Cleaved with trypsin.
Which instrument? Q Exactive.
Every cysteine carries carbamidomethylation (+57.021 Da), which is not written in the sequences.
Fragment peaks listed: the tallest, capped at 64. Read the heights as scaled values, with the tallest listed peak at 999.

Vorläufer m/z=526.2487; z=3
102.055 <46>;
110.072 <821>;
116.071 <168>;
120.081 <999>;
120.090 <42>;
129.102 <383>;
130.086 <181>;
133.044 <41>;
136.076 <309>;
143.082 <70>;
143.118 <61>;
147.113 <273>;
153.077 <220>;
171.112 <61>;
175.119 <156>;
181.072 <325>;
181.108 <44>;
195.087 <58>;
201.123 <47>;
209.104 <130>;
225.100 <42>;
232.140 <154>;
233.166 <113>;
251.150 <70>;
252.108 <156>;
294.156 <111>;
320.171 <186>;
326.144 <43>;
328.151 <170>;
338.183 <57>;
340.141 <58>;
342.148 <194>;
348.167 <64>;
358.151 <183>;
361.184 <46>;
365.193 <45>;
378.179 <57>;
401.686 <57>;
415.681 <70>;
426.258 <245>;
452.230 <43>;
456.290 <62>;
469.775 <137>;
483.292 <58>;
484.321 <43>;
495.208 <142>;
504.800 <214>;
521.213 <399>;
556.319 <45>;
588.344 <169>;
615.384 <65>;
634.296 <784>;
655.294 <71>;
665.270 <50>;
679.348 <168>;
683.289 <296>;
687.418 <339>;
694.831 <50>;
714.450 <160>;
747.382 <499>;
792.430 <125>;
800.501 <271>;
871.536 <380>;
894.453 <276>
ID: STHGYHFILCEGR (near certain)
Modified residues: only the fixed ones; Molecular formula: C69H101N21O20S; Monoisotopic mass: 1575.7252 Da; Mass error: -0.6 ppm; Matched intensity: 52%; Bonds covered: 9 of 12; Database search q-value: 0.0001; Precursor neutral mass: 1575.724 Da
Assignments:
102.055 <46> imm. E;
110.072 <821> imm. H;
116.071 <168> unassigned;
120.081 <999> imm. F;
120.090 <42> unassigned;
129.102 <383> unassigned;
130.086 <181> unassigned;
133.044 <41> imm. C(cam);
136.076 <309> imm. Y;
143.082 <70> unassigned;
143.118 <61> unassigned;
147.113 <273> unassigned;
153.077 <220> unassigned;
171.112 <61> unassigned;
175.119 <156> y1;
181.072 <325> unassigned;
181.108 <44> unassigned;
195.087 <58> HG internal;
201.123 <47> unassigned;
209.104 <130> unassigned;
225.100 <42> unassigned;
232.140 <154> y2;
233.166 <113> unassigned;
251.150 <70> unassigned;
252.108 <156> y4-H2O^2;
294.156 <111> unassigned;
320.171 <186> unassigned;
326.144 <43> b3;
328.151 <170> unassigned;
338.183 <57> unassigned;
340.141 <58> unassigned;
342.148 <194> b6^2;
348.167 <64> unassigned;
358.151 <183> HGY internal;
361.184 <46> y3;
365.193 <45> y6-H2O^2;
378.179 <57> unassigned;
401.686 <57> unassigned;
415.681 <70> b7^2;
426.258 <245> unassigned;
452.230 <43> unassigned;
456.290 <62> unassigned;
469.775 <137> unassigned;
483.292 <58> unassigned;
484.321 <43> unassigned;
495.208 <142> HGYH internal;
504.800 <214> unassigned;
521.213 <399> y4;
556.319 <45> unassigned;
588.344 <169> unassigned;
615.384 <65> unassigned;
634.296 <784> y5;
655.294 <71> a6;
665.270 <50> b6-H2O;
679.348 <168> unassigned;
683.289 <296> b6;
687.418 <339> unassigned;
694.831 <50> y11^2;
714.450 <160> unassigned;
747.382 <499> y6;
792.430 <125> unassigned;
800.501 <271> unassigned;
871.536 <380> unassigned;
894.453 <276> y7